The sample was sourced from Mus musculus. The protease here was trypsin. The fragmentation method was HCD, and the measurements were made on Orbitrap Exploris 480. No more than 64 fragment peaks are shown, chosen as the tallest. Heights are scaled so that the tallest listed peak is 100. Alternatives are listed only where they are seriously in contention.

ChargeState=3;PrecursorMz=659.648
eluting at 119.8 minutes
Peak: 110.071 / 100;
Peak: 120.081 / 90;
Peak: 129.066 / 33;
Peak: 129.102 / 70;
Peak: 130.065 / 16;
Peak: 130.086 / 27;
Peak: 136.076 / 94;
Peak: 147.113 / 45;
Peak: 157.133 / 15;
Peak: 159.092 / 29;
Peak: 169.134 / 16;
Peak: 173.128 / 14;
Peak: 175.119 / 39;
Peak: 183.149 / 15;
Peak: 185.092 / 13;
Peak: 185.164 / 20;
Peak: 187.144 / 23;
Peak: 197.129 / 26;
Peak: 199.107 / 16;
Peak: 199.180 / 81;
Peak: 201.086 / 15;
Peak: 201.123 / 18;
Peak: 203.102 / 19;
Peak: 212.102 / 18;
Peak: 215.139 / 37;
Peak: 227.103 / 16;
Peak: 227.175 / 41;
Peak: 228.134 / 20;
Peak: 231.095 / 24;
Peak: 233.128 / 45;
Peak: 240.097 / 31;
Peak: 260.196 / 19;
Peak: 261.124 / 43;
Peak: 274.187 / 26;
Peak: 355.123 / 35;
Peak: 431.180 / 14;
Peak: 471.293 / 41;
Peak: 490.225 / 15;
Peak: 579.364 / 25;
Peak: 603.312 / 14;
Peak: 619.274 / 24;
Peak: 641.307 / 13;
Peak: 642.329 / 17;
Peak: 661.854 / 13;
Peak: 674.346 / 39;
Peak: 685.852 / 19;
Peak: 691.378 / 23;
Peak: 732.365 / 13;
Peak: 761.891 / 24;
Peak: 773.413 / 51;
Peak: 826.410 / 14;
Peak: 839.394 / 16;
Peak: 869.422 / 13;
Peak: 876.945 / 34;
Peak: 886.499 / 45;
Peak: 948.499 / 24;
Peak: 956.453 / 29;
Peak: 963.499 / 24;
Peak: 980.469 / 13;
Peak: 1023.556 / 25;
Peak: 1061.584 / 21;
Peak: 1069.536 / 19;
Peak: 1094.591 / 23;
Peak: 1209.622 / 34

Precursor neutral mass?
By the relation M = (m/z − 1.00728) × 3, M is 1975.922 Da.

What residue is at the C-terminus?
It is arginine (R).

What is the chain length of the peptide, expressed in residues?
The peptide is 16 residues long.

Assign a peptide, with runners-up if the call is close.
EQDAYSTLLSHIFHC(+57.02)R (prob. 99%)

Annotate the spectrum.
110.071 is imm H, 136.076 is imm Y, 120.081 is imm F, 175.119 is y1, 355.123 is b3-H2O, 240.097 is b2-H2O, 956.453 is y7, 619.274 is y4, 685.852 is y11 2+, 1069.536 is y8, 642.329 is y10 2+, 732.365 is y5, 869.422 is y6
Probable co-eluting peptide: ILTEAEIDAHLVALAERD, charge 3, m/z 660.35; its peaks: 227.175 is b2, 490.225 is y4, 603.312 is y5, 674.346 is y6, 773.413 is y7, 886.499 is y8, 1023.556 is y9, 1094.591 is y10, 1209.622 is y11